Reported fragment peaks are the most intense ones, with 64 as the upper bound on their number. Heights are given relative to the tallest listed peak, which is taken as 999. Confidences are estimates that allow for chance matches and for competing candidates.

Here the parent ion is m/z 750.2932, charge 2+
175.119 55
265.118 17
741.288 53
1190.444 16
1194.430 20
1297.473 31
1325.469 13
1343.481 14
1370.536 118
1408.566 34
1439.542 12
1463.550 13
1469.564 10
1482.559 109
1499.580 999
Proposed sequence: EYC[+57.0215]GFSHYQMR and a sodium ion in place of a proton (+21.982 Da), position not fixed by the fragments 40%
Observed mass: 1498.572 Da
Matched peaks: 175.119 y1 | 741.288 precursor-18(2+) | 1194.430 b9 | 1297.473 a10 | 1325.469 b10 | 1499.580 precursor

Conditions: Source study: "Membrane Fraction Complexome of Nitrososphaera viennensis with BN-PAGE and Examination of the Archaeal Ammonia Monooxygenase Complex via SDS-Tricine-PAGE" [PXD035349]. The biological source of the sample is Nitrososphaera viennensis EN76. Experimental condition: strain: EN76; material: membrane fraction; medium: freshwater medium with ammonium chloride and pyruvate; setting: continuous bioreactor culture; extract: n-dodecyl-beta-D-maltoside solubilised membrane proteins, gel bands. The digestion used trypsin. Which instrument? Q Exactive HF. The software merged each recognised isotope cluster into one peak at charge 1.